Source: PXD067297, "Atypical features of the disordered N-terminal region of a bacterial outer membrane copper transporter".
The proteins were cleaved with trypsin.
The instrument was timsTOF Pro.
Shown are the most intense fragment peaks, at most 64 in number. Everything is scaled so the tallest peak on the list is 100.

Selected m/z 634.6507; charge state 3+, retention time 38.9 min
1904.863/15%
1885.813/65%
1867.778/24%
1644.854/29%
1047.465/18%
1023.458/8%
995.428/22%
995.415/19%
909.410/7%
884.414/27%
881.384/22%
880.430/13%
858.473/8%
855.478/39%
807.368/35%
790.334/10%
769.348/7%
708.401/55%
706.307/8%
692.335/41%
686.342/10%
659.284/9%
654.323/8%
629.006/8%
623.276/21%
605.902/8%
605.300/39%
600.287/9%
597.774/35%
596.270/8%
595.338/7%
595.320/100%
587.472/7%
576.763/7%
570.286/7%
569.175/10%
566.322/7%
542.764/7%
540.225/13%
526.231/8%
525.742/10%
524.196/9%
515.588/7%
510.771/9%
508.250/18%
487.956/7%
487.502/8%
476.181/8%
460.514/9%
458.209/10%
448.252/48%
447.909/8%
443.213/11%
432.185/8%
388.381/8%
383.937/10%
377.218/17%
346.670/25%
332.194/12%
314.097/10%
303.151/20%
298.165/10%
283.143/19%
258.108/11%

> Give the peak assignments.
b3+	258.108
y5++	298.165
y3+	377.218
y4+	448.252
int QSYF	526.231
y5+	595.320
b11++	597.774
b12++	654.323
y6+	708.401
y7+	855.478
y15++	880.430
b9+	884.414
b10+	1047.465
y14+	1644.854

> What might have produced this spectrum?
AADPAKDQSYFLFATTR
Reliability: firm, 99%
Apparently also in the isolation window: GKNDFDGFNTDSPEFGR/3 at m/z 634.95, with y4+ 508.250, y6+ 692.335, y7+ 807.368, b8+ 881.384, b9+ 995.428